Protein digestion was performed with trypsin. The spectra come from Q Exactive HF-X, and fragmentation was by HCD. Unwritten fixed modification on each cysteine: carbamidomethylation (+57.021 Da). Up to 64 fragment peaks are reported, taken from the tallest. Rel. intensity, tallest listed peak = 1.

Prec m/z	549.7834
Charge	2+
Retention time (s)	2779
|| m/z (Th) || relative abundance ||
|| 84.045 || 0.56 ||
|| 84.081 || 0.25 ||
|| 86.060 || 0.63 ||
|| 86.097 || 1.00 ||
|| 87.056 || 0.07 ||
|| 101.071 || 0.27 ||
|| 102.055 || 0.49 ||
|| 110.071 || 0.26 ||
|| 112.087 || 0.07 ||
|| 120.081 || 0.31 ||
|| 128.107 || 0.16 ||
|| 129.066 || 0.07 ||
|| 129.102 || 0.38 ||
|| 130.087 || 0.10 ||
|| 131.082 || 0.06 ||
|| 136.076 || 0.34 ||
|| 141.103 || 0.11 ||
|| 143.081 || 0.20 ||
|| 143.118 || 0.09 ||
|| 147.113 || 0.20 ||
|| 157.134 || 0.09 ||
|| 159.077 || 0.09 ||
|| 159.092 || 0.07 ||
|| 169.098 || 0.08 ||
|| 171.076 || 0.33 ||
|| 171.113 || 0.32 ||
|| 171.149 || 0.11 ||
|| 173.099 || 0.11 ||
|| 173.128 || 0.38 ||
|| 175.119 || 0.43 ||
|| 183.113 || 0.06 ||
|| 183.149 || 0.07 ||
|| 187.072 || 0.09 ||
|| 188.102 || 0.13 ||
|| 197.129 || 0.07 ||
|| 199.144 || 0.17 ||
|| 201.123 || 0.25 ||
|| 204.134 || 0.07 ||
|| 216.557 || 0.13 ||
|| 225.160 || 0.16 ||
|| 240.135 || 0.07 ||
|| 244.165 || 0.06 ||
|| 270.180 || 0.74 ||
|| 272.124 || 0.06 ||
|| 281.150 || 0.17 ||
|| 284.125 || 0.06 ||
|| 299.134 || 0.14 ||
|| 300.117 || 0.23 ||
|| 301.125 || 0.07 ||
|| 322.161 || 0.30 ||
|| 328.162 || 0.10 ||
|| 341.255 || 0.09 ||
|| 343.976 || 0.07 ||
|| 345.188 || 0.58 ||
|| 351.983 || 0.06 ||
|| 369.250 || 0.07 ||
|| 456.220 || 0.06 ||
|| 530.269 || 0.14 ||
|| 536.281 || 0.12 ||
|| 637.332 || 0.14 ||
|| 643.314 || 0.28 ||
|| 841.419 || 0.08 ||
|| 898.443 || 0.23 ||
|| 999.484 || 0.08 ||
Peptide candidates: {"VTGGFTGFQGK": "99%"}
Mods: none | Chemical formula: C50H75N13O15 | Theoretical neutral mass: 1097.5506 Da | Share of listed intensity explained: 28% | Cleavages seen: 7 of 10 | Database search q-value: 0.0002 | Precursor neutral mass: 1097.552 Da | Residues the ladder does not order: G4-F5, G7-Q9
Peak assignments:
84.045 → Q-NH3 immonium
84.081 → K-NH3 immonium
101.071 → Q immonium
120.081 → F immonium
129.102 → y1-H2O
130.087 → y1-NH3
147.113 → y1
173.128 → a2
183.113 → b2-H2O
201.123 → b2
204.134 → y2
240.135 → b3-H2O
536.281 → y5
637.332 → y6
841.419 → y8
898.443 → y9
999.484 → y10